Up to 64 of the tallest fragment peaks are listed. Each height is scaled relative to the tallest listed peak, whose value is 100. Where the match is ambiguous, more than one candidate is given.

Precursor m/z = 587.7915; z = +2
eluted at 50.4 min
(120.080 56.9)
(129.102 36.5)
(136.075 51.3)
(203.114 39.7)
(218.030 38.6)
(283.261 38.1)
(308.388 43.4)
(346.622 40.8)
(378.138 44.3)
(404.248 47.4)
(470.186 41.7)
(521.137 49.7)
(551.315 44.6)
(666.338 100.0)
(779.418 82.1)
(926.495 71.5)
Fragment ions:
mz,ion
120.08,Imm-F
129.10,y1-H2O
404.25,y4
551.32,y5
666.34,y6
779.42,y7
926.50,y8
Peptide call: M[Oxidation]TFLDFSGIK (confident, 99%)
Error: -4.7 ppm | Matched intensity: 53% | Bonds covered: 5 of 9 | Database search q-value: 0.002 | Protein: VWFA domain-containing protein (CELE_R07E4.5, Q21816) | Protein positions: 128-137 | Taxon: Caenorhabditis elegans | Observed mass: 1173.568 Da | Residues whose order the peaks leave open: M1-T2, S7-K10

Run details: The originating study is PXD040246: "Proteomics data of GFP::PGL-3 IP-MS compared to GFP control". Species sampled: Caenorhabditis elegans. The sample: material: embryos; treatment: heat stress (26 °C); extract: GFP-Trap immunoprecipitation. Peptides were produced with trypsin as the protease. Mass spectrometer Orbitrap Exploris 480, fragmentation HCD.